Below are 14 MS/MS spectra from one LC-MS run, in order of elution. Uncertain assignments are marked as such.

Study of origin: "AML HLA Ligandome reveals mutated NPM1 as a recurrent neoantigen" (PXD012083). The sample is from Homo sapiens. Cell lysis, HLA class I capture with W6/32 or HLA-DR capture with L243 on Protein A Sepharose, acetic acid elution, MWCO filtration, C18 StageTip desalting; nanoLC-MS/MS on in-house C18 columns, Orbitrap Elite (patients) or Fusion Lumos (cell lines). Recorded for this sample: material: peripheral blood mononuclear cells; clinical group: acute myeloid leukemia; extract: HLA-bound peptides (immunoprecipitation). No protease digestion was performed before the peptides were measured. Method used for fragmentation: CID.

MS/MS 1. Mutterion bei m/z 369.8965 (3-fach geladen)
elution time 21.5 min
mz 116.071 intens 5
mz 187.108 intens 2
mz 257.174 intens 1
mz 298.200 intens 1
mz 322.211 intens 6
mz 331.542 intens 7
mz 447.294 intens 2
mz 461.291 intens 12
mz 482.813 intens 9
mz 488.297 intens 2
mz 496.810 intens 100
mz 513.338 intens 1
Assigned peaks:
* 116.071 = y1
* 187.108 = y2
* 461.291 = b9++
* 488.297 = b10-NH3++
* 496.810 = b10++
Proposed peptides:
- GPRKGGRVIAP | low, 55%
Precursor neutral mass: 1106.668 Da

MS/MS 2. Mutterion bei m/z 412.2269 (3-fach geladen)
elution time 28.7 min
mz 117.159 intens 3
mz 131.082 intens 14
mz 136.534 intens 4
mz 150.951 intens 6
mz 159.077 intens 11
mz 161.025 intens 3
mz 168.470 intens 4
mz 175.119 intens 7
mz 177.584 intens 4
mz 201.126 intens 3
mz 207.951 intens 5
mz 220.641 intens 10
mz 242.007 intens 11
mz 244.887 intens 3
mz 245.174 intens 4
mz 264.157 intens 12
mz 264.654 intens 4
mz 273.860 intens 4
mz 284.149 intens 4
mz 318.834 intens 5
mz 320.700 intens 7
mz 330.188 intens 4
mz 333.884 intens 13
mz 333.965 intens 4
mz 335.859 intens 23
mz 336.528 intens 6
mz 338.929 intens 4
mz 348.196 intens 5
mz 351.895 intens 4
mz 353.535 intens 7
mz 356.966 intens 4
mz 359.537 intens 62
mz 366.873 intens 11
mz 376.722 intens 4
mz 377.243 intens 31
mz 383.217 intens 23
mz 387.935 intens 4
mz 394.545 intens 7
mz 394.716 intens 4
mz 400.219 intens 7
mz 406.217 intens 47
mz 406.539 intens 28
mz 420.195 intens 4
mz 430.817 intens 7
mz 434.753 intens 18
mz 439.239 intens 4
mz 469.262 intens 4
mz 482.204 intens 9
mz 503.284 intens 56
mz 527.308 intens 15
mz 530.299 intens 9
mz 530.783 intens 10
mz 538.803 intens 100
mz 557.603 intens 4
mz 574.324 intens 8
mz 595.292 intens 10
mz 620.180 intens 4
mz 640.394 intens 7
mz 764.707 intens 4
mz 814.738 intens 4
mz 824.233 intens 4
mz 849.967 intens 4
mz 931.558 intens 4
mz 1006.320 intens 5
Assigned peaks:
* 131.082 = a2
* 159.077 = b2
* 175.119 = y1
* 201.126 = int. LS
* 220.641 = y3++
* 264.157 = y4++
* 320.700 = y5++
* 335.859 = y8+++
* 359.537 = y9+++
* 377.243 = y6++
* 383.217 = y10+++
* 434.753 = y7++
* 482.204 = b5
* 503.284 = y8++
* 527.308 = y4
* 530.299 = y9-NH3++
* 530.783 = b10++
* 538.803 = y9++
* 574.324 = y10++
* 595.292 = b6
* 640.394 = y5
Proposed peptides:
- SAAHDILSHKR | high, 99%
Formula: C52H87N19O16
Theoretical neutral mass: 1233.6578 Da
Precursor neutral mass: 1233.659 Da
Residues whose order the peaks leave open: H9-K10

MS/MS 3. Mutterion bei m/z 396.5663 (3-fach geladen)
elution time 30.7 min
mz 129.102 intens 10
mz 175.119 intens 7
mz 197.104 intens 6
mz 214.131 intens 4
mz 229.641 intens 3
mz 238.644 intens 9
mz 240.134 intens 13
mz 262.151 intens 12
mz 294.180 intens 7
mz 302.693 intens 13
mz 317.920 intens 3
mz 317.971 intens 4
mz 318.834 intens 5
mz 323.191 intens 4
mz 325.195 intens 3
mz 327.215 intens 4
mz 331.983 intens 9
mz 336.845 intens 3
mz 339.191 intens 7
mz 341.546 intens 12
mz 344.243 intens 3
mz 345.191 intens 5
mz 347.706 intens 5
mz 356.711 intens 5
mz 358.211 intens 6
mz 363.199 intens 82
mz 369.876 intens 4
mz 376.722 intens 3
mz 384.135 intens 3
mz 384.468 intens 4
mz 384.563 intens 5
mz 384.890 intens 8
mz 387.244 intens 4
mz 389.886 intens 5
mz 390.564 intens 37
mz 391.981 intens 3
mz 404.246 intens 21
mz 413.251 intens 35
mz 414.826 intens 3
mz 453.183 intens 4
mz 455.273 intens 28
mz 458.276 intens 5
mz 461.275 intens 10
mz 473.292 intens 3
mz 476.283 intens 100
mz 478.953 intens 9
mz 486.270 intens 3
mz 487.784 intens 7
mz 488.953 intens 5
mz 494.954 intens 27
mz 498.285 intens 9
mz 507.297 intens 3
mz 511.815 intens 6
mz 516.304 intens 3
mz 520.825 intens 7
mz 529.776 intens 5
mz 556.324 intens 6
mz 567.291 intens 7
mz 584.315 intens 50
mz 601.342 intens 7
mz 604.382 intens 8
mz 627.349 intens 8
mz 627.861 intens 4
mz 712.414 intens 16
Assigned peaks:
* 175.119 = y1
* 197.104 = b2-NH3
* 214.131 = b2
* 229.641 = y4-H2O++
* 238.644 = y4++
* 262.151 = y2
* 294.180 = y5-NH3++
* 302.693 = y5++
* 327.215 = b3
* 345.191 = y3-H2O
* 347.706 = b6-H2O++
* 356.711 = b6++
* 358.211 = y6-H2O++
* 363.199 = y3
* 390.564 = prec-H2O+++
* 404.246 = b7-H2O++
* 413.251 = b7++
* 455.273 = b4
* 458.276 = y4-H2O
* 476.283 = y4
* 487.784 = y8++
* 498.285 = b9-H2O++
* 507.297 = b9++
* 556.324 = a5
* 567.291 = b5-NH3
* 584.315 = b5
* 604.382 = y5
* 712.414 = b6
Proposed peptides:
- GRLQEKLTSR | high, 99%
Formula: C49H90N18O16
Theoretical neutral mass: 1186.6782 Da
Precursor neutral mass: 1186.677 Da
Residues whose order the peaks leave open: G1-R2

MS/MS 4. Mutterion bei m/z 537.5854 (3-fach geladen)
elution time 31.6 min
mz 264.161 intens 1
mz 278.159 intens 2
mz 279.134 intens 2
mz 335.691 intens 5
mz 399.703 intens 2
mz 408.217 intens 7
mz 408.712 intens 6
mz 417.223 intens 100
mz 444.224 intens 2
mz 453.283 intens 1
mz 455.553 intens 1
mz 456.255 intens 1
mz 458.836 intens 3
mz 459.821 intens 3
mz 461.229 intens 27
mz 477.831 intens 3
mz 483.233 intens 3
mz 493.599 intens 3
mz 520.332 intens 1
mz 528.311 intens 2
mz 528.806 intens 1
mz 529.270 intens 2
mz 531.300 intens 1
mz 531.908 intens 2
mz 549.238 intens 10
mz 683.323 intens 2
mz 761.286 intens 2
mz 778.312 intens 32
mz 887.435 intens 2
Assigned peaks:
* 279.134 = y2
* 408.712 = y6-NH3++
* 417.223 = y6++
* 461.229 = y10+++
* 531.908 = prec-NH3+++
* 549.238 = b4
* 761.286 = b6-NH3
* 778.312 = b6
Proposed peptides:
- NDYRNDQRNRPY | fairly high, 90%
Formula: C66H99N25O23
Theoretical neutral mass: 1609.7346 Da
Precursor neutral mass: 1609.734 Da
Residues whose order the peaks leave open: N1-D2, Y3-R4, N5-D6, Q7-R10, P11-Y12

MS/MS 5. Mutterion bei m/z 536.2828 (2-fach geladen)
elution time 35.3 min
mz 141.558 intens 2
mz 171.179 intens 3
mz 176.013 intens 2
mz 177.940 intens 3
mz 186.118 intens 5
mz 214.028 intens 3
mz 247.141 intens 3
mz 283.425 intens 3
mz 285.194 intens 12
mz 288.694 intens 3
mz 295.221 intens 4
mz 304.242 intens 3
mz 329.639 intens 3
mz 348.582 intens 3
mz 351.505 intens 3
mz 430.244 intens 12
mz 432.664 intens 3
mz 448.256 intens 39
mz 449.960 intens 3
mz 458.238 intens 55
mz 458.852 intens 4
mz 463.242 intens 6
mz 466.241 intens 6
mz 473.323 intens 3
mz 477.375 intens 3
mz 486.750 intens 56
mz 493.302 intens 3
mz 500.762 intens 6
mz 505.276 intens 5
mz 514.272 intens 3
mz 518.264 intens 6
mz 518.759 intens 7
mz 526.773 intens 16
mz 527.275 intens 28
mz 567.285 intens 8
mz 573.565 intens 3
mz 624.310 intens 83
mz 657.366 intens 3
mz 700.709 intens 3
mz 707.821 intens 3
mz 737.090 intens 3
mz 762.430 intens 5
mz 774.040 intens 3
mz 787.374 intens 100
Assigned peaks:
* 285.194 = b3
* 430.244 = b4-H2O
* 448.256 = b4
* 458.238 = y8++
* 463.242 = b8++
* 466.241 = y4
* 486.750 = y9++
* 505.276 = b5
* 527.275 = prec-H2O++
* 567.285 = y5
* 624.310 = y6
* 762.430 = b7
* 787.374 = y7
Proposed peptides:
- VGKYGTRYGA | high, 99%
Formula: C48H74N14O14
Theoretical neutral mass: 1070.5509 Da
Precursor neutral mass: 1070.551 Da
Residues whose order the peaks leave open: G9-A10

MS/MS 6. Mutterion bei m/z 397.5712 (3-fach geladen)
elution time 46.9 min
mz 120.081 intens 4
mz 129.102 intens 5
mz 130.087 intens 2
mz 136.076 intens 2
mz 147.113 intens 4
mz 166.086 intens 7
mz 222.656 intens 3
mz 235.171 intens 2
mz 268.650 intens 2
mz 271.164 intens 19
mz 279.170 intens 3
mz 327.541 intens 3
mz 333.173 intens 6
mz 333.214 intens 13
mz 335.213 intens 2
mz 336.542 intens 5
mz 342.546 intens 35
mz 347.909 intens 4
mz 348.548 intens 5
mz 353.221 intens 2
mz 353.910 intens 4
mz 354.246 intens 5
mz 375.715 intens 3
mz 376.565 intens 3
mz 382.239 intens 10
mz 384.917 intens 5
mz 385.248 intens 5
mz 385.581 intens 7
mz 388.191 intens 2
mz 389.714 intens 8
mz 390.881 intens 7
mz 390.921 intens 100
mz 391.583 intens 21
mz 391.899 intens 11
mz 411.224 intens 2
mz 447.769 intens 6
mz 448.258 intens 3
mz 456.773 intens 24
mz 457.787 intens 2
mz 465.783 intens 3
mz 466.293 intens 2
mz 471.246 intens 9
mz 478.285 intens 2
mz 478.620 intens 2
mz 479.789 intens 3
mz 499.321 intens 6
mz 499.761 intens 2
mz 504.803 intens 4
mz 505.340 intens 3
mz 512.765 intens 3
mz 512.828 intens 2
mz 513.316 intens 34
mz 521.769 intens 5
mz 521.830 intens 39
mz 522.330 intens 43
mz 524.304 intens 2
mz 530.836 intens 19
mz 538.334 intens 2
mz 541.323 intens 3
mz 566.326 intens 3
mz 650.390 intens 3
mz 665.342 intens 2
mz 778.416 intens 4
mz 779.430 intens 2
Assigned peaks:
* 120.081 = Imm-F
* 166.086 = y1
* 271.164 = b4++
* 279.170 = y2
* 335.213 = b5++
* 391.899 = prec-NH3+++
* 447.769 = b7-H2O++
* 448.258 = b7-NH3++
* 456.773 = b7++
* 504.803 = b8-NH3++
* 513.316 = b8++
* 541.323 = b4
* 650.390 = y5
Proposed peptides:
- RRLDKKDLF | fairly high, 95%
Formula: C53H91N17O14
Theoretical neutral mass: 1189.6931 Da
Precursor neutral mass: 1189.692 Da
Residues whose order the peaks leave open: R1-D4, K6-D7

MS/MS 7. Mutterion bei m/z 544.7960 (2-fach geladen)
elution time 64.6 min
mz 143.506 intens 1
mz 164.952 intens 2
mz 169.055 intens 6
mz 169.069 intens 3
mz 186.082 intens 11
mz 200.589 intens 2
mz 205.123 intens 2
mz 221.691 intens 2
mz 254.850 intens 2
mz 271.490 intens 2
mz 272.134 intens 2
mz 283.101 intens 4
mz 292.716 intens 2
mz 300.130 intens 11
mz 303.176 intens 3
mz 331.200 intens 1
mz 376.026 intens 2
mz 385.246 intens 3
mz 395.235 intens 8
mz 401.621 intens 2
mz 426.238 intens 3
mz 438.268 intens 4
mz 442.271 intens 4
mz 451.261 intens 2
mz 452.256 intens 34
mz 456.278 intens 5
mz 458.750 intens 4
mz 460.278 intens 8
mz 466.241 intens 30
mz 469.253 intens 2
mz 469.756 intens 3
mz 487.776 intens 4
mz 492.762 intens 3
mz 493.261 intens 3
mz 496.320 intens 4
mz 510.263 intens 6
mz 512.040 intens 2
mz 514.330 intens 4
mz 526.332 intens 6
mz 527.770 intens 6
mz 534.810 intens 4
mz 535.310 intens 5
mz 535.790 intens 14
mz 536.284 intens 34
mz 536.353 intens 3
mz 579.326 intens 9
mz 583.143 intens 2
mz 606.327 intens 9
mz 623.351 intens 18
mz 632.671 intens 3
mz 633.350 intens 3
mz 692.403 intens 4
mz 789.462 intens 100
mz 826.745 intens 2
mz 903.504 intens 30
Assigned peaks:
* 272.134 = a3
* 283.101 = b3-NH3
* 300.130 = b3
* 303.176 = y2
* 395.235 = y6++
* 438.268 = int. NPLI
* 452.256 = y7++
* 466.241 = y3
* 487.776 = y8++
* 510.263 = b5
* 535.790 = prec-H2O++
* 536.284 = prec-NH3++
* 579.326 = y4
* 606.327 = b6-NH3
* 623.351 = b6
* 692.403 = y5
* 789.462 = y6
* 903.504 = y7
Proposed peptides:
- NANPLIYQR | high, 99%
Formula: C48H77N15O14
Theoretical neutral mass: 1087.5774 Da
Precursor neutral mass: 1087.577 Da
Residues whose order the peaks leave open: Q8-R9

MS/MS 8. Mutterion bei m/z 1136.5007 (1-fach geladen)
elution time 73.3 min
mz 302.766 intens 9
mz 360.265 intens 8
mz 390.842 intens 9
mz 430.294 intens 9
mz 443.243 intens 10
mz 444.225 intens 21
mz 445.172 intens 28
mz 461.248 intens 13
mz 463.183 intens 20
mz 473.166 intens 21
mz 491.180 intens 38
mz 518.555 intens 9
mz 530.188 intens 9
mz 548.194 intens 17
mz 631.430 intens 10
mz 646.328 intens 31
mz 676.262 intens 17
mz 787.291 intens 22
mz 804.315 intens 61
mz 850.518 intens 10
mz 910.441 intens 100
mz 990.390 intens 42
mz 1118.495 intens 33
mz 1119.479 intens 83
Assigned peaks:
* 461.248 = y3
* 463.183 = a4
* 473.166 = b4-H2O
* 491.180 = b4
* 530.188 = b5-H2O
* 548.194 = b5
* 646.328 = y5
* 676.262 = b6
* 787.291 = b7-NH3
* 804.315 = b7
* 910.441 = y7
* 990.390 = b8
* 1118.495 = prec-H2O
* 1119.479 = prec-NH3
Proposed peptides:
- (pyro)-QDTYGQQWK | high, 99%
Formula: C51H69N13O17
Theoretical neutral mass: 1135.4934 Da
Precursor neutral mass: 1135.493 Da
Residues whose order the peaks leave open: Q1-D2, T3-Y4

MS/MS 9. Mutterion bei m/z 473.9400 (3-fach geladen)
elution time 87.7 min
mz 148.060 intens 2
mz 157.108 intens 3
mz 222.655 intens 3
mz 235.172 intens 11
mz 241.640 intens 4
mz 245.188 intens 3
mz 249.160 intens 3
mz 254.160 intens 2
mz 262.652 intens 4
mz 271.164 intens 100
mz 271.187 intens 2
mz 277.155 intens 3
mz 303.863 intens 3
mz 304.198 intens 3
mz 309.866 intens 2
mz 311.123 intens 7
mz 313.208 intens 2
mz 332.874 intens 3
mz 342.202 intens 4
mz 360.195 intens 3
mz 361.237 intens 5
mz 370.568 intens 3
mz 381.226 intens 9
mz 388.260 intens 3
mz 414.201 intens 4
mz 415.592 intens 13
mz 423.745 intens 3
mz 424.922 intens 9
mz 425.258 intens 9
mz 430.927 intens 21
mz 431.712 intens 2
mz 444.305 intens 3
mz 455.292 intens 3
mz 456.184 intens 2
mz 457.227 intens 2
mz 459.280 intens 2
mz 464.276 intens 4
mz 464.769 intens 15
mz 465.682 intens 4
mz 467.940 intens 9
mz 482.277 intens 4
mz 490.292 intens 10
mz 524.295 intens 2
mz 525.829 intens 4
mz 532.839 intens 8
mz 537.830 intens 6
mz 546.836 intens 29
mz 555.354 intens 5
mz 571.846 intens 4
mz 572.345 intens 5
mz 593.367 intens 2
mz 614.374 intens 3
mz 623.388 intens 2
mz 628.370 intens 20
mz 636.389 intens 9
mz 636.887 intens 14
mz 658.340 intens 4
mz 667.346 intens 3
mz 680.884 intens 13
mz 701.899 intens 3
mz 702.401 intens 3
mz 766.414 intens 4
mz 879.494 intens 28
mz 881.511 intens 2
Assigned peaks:
* 148.060 = y1
* 157.108 = b2++
* 249.160 = int. LY-CO
* 262.652 = b4-NH3++
* 271.164 = b4++
* 277.155 = int. LY
* 311.123 = y2
* 313.208 = b2
* 342.202 = int. LDI
* 455.292 = b7++
* 467.940 = prec-H2O+++
* 490.292 = b8-NH3++
* 524.295 = b4-NH3
* 546.836 = b9-NH3++
* 555.354 = b9++
* 628.370 = b10-NH3++
* 636.389 = b5-H2O
* 636.887 = b10++
* 667.346 = y5
* 766.414 = y6
* 879.494 = y7
Proposed peptides:
- RRLDIVRSLYE | high, 99%
Formula: C62H106N20O18
Theoretical neutral mass: 1418.7994 Da
Precursor neutral mass: 1418.798 Da
Residues whose order the peaks leave open: L3-D4, S8-L9

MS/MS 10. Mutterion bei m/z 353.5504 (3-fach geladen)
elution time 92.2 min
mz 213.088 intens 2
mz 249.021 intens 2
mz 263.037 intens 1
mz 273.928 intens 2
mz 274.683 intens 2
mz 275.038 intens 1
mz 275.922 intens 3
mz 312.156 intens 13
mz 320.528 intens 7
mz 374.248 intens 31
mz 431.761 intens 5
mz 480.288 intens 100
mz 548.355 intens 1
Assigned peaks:
* 213.088 = int. PD
* 274.683 = y4++
* 312.156 = b3
* 320.528 = y8+++
* 374.248 = y6++
* 431.761 = y7++
* 480.288 = y8++
* 548.355 = y4
Proposed peptides:
- VPDAKIRIF | high, 99%
Formula: C50H83N13O12
Theoretical neutral mass: 1057.6284 Da
Precursor neutral mass: 1057.629 Da
Residues whose order the peaks leave open: A4-K5, I6-F9

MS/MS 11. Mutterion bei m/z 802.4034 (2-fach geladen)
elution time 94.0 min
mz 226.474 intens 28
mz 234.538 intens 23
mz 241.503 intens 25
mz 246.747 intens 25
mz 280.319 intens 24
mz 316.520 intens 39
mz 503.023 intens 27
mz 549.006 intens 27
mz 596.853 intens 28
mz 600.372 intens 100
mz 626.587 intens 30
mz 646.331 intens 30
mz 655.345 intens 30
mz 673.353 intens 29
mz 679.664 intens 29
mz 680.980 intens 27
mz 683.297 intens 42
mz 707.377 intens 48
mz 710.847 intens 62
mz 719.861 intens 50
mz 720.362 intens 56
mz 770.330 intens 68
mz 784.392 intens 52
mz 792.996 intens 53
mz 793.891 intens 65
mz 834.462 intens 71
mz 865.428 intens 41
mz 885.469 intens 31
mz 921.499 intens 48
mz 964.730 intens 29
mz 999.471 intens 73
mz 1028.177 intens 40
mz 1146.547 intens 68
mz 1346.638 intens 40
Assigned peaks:
* 646.331 = b11-H2O++
* 655.345 = b11++
* 683.297 = y5
* 710.847 = b12-H2O++
* 719.861 = b12++
* 720.362 = b12++ iso1
* 770.330 = y6
* 793.891 = prec-NH3++
* 834.462 = b7
* 921.499 = b8
* 999.471 = y8
* 1146.547 = y9
* 1346.638 = y11
Proposed peptides:
- KETVFTKSPYQEF | high, 99%
Formula: C75H110N16O23
Theoretical neutral mass: 1602.7930 Da
Precursor neutral mass: 1602.792 Da
Residues whose order the peaks leave open: K1-E2, T3-V4, T6-K7, P9-Q11

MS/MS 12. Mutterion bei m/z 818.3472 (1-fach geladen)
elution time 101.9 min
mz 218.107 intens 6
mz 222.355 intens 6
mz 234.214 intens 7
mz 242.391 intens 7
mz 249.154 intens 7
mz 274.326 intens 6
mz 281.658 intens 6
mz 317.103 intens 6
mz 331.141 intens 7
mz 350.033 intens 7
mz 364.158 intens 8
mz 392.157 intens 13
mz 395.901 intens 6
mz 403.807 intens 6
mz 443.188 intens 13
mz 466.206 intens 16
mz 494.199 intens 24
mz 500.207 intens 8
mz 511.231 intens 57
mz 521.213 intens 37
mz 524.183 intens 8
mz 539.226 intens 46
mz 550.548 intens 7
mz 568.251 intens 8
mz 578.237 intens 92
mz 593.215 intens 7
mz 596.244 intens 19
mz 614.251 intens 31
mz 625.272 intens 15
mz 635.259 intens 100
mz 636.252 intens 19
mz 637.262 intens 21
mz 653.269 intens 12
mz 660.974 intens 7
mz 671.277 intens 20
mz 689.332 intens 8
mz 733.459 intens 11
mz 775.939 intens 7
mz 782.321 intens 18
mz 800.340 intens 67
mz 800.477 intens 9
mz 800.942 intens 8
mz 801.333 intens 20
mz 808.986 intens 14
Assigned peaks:
* 443.188 = y4
* 500.207 = y5
* 511.231 = a6
* 521.213 = b6-H2O
* 539.226 = b6
* 568.251 = a7
* 578.237 = b7-H2O
* 596.244 = b7
* 614.251 = y7
* 625.272 = a8
* 635.259 = b8-H2O
* 653.269 = b8
* 671.277 = y8
* 800.340 = prec-H2O
* 801.333 = prec-NH3
Proposed peptides:
- FGGGGYGGF | high, 99%
Formula: C39H47N9O11
Theoretical neutral mass: 817.3395 Da
Precursor neutral mass: 817.340 Da
Residues whose order the peaks leave open: none

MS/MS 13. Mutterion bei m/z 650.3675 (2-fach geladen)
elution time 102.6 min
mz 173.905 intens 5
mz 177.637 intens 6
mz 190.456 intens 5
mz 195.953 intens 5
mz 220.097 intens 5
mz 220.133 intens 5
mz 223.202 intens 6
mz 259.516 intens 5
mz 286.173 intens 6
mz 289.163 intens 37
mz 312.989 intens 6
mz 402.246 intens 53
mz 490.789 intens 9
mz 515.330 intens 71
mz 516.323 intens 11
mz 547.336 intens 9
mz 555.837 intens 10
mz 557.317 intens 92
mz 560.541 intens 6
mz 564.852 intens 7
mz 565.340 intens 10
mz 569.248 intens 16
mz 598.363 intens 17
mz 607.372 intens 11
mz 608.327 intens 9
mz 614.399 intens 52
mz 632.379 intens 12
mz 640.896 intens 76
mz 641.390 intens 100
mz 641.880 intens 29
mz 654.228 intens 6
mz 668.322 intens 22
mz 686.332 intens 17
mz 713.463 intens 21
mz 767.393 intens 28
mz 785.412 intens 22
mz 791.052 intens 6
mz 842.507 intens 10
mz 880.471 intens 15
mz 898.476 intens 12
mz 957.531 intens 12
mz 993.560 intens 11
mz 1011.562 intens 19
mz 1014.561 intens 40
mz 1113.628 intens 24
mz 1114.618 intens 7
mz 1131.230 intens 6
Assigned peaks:
* 286.173 = b3
* 289.163 = y2
* 402.246 = y3
* 515.330 = y4
* 557.317 = y10++
* 569.248 = b6-H2O
* 614.399 = y5
* 668.322 = b7-H2O
* 686.332 = b7
* 713.463 = y6
* 767.393 = b8-H2O
* 785.412 = b8
* 842.507 = y7
* 880.471 = b9-H2O
* 898.476 = b9
* 957.531 = y8
* 993.560 = b10-H2O
* 1011.562 = b10
* 1014.561 = y9
* 1113.628 = y10
Proposed peptides:
- SVVGDEVVLINR | high, 99%
Formula: C56H98N16O19
Theoretical neutral mass: 1298.7194 Da
Precursor neutral mass: 1298.720 Da
Residues whose order the peaks leave open: S1-V2, N11-R12

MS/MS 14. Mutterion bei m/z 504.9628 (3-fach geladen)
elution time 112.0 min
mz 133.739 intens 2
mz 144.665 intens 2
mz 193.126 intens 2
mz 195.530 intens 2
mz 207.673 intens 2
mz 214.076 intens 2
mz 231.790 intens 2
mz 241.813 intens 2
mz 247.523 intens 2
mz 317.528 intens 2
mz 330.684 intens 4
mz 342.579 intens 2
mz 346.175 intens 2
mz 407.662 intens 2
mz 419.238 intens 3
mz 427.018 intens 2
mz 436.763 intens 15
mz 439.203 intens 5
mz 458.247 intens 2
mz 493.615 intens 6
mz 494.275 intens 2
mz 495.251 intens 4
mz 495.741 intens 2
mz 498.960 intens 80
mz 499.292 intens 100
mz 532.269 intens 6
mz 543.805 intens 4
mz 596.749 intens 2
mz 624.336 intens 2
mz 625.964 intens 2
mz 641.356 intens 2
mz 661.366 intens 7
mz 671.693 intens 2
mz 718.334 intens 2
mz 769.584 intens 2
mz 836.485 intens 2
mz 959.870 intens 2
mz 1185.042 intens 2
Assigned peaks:
* 330.684 = y5++
* 436.763 = y7++
* 494.275 = y8++
* 498.960 = prec-H2O+++
* 499.292 = prec-NH3+++
* 532.269 = y4
* 543.805 = y9++
* 624.336 = b6-NH3
* 641.356 = b6
* 661.366 = b12-NH3++
* 836.485 = b8-NH3
Proposed peptides:
- QGKIVDLVKELDR | fairly high, 90%
Formula: C66H117N19O21
Theoretical neutral mass: 1511.8671 Da
Precursor neutral mass: 1511.867 Da
Residues whose order the peaks leave open: Q1-I4, L7-V8, E10-R13